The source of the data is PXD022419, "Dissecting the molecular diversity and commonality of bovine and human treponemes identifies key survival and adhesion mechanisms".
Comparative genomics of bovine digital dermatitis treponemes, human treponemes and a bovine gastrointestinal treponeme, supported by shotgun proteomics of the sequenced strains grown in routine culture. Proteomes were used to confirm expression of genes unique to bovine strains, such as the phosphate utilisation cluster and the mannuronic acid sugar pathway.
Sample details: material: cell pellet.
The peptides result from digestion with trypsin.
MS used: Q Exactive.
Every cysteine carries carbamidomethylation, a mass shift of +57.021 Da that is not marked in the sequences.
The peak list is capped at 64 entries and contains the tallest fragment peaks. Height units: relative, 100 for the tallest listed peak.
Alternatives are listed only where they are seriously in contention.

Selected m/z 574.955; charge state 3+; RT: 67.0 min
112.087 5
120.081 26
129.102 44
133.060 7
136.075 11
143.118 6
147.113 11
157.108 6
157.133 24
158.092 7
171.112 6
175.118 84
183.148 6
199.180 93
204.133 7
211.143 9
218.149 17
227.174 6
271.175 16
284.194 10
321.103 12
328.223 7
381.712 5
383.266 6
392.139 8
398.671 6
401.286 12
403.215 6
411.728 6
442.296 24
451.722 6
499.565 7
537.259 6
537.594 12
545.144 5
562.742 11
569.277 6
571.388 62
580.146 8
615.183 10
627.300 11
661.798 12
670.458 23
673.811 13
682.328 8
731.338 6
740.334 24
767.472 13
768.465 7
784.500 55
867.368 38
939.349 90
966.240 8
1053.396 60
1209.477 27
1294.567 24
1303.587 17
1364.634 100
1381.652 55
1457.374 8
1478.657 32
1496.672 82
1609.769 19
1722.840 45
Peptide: LLDQGMAGDNVGLLLR + a calcium ion in place of two protons (+37.947 Da) (site open) - very likely
Protein match: Elongation factor Tu (tuf, A0AA87NW34)
Protein positions: 266-281
Neutral mass: 1721.843 Da
Peak labels: 112.087 -> imm(R-17), 143.118 -> GL-28 internal, 157.108 -> y1-18, 158.092 -> y1-17, 171.112 -> GL internal, 175.118 -> y1, 199.180 -> a2, 227.174 -> b2, 271.175 -> y2-17, 284.194 -> GLL internal, 383.266 -> VGLL internal, 401.286 -> y3, 499.565 -> y14^3+, 537.259 -> y15^3+, 569.277 -> parent-17^3+, 571.388 -> y5, 627.300 -> y12^2+, 670.458 -> y6, 682.328 -> y13-18^2+, 740.334 -> y14-17^2+, 767.472 -> y7-17, 784.500 -> y7, 939.349 -> b9, 1053.396 -> b10, 1209.477 -> b12, 1364.634 -> y13-17, 1381.652 -> y13, 1478.657 -> y14-18, 1496.672 -> y14, 1609.769 -> y15, 1722.840 -> parent